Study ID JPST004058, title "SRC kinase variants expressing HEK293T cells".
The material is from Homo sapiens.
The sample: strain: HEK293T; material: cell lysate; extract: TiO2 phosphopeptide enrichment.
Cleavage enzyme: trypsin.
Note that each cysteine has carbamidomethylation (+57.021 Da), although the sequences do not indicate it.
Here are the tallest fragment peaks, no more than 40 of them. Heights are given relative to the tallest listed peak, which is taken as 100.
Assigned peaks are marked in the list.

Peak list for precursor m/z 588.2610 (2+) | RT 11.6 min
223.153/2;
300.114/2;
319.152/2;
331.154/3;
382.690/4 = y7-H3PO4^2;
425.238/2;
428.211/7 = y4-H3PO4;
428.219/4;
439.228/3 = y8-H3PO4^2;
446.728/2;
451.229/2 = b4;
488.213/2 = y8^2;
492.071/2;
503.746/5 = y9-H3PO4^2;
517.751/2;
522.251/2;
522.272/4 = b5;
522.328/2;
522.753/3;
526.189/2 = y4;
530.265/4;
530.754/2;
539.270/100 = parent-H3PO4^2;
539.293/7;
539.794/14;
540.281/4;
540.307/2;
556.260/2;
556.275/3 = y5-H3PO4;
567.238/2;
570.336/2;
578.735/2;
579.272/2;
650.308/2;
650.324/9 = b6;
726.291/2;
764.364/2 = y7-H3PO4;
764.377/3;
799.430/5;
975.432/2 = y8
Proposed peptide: AEIHAQPS[+79.9663]DK
Estimated confidence: 99%
Mods: phosphorylation on S8
Chemical formula: C46H75N14O20P
Explained intensity: 63%
Bond coverage: 4 of 9
Residues whose order the peaks leave open: A1-E2, I3-H4, P7-K10